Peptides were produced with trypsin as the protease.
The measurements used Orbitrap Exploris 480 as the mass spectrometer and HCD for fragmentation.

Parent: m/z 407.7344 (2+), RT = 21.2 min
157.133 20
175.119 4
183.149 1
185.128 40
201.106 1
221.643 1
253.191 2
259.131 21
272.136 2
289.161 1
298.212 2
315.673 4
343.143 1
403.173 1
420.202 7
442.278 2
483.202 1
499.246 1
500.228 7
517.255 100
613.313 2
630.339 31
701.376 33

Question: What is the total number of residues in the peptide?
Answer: Residues: 7.

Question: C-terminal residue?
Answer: Arginine, R.

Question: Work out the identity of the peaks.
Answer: y4 517.255, b2 185.128, y6 701.376, y5 630.339, y4²⁺ 259.131, a2 157.133, y4-NH3 500.228, y3 420.202, y5²⁺ 315.673, y1 175.119, y5-NH3 613.313, y2-NH3 272.136, b3 298.212, y2 289.161, int(PMN) 343.143, y4-H2O 499.246, y3-NH3 403.173

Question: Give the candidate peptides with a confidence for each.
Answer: IALPMNR, confident, 99%